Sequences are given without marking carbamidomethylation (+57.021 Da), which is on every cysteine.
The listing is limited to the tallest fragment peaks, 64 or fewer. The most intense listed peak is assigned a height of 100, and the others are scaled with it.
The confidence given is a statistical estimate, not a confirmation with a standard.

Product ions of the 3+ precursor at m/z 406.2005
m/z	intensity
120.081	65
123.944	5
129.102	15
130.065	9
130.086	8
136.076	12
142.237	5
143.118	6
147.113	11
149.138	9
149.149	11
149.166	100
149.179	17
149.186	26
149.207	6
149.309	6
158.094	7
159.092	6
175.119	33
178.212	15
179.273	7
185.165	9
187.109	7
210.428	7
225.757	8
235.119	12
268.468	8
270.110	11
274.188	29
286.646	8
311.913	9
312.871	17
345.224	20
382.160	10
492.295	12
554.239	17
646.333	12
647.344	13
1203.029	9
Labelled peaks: y1 +R at 175.12 | y2 +V at 274.19 | y3 +A at 345.22 | y4 +F at 492.30 | b2 +HP at 235.12 | b5 +GDF at 554.24 | y1-NH3 at 158.09 | y6-NH3 at 646.33 | int. PGD at 270.11 | F immonium at 120.08
Candidate peptides: {"HPGDFGNFAVR": "99%"}
Elemental formula: C55H77N17O15
Monoisotopic mass: 1215.5785 Da
Mass error: +1.0 ppm
Intensity explained: 37%
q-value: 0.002
Source protein: Superoxide dismutase [Cu-Zn] (SOD3, H9FYU6)
Position in protein: 142-152

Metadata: The sample was obtained from Macaca mulatta. The proteins were cleaved with trypsin. MS2 spectra: HCD, acquired on Orbitrap Fusion Lumos.